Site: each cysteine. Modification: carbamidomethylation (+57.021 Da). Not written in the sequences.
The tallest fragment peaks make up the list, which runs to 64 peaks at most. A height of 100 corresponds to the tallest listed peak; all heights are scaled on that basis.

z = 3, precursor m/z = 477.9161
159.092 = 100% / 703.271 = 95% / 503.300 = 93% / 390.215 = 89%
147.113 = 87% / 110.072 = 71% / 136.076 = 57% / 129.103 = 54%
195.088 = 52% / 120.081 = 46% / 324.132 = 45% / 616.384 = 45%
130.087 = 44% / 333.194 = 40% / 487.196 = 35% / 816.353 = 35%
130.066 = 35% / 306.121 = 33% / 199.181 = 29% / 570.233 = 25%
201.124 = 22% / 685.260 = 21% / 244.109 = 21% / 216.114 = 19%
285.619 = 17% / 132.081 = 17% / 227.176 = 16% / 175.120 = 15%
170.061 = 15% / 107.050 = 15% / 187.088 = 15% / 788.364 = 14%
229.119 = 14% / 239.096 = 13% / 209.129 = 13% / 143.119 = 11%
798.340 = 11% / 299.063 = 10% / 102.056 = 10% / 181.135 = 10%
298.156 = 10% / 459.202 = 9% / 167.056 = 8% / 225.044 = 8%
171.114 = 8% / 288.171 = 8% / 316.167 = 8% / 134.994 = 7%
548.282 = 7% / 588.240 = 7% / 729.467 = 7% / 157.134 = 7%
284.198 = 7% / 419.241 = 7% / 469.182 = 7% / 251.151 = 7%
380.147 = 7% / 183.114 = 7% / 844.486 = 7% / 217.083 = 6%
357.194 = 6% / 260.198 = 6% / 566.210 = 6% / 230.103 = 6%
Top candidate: HGEYTDLLLGWK, 0.99
Modifications: none; Chemical formula: C67H98N16O19; Matched intensity: 81%; Bond coverage: 10 of 11; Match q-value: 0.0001; Measured neutral mass: 1430.726 Da; Stretches of unproven order: H1-G2
Ion assignments:
159.092 = 100% immonium W / 703.271 = 95% b6 / 503.300 = 93% y4 / 390.215 = 89% y3
147.113 = 87% y1 / 110.072 = 71% immonium H / 136.076 = 57% immonium Y / 129.103 = 54% y1-H2O
195.088 = 52% b2 / 120.081 = 46% n/a / 324.132 = 45% b3 / 616.384 = 45% y5
130.087 = 44% y1-NH3 / 333.194 = 40% y2 / 487.196 = 35% b4 / 816.353 = 35% b7
130.066 = 35% n/a / 306.121 = 33% b3-H2O / 199.181 = 29% int. LL-CO / 570.233 = 25% b5-H2O
201.124 = 22% int. DL-CO / 685.260 = 21% b6-H2O / 244.109 = 21% int. GW / 216.114 = 19% int. GW-CO
285.619 = 17% b5-H2O^2 / 132.081 = 17% n/a / 227.176 = 16% int. LL / 175.120 = 15% n/a
170.061 = 15% n/a / 107.050 = 15% n/a / 187.088 = 15% n/a / 788.364 = 14% a7
229.119 = 14% int. DL / 239.096 = 13% n/a / 209.129 = 13% n/a / 143.119 = 11% int. LG-CO
798.340 = 11% b7-H2O / 299.063 = 10% n/a / 102.056 = 10% immonium E / 181.135 = 10% n/a
298.156 = 10% n/a / 459.202 = 9% a4 / 167.056 = 8% n/a / 225.044 = 8% n/a
171.114 = 8% int. LG / 288.171 = 8% n/a / 316.167 = 8% y2-NH3 / 134.994 = 7% n/a
548.282 = 7% n/a / 588.240 = 7% b5 / 729.467 = 7% y6 / 157.134 = 7% n/a
284.198 = 7% int. LLG / 419.241 = 7% n/a / 469.182 = 7% b4-H2O / 251.151 = 7% n/a
380.147 = 7% int. YTD / 183.114 = 7% n/a / 844.486 = 7% n/a / 217.083 = 6% int. TD
357.194 = 6% int. LGW / 260.198 = 6% n/a / 566.210 = 6% n/a / 230.103 = 6% n/a

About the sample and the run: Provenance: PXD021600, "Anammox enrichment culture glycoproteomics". Species in the dataset: Candidatus Kuenenia stuttgartensis and Candidatus Brocadia sapporoensis. Sample details: material: enrichment culture biomass. For digestion, trypsin was used. Instrument = Q Exactive; fragmentation = HCD.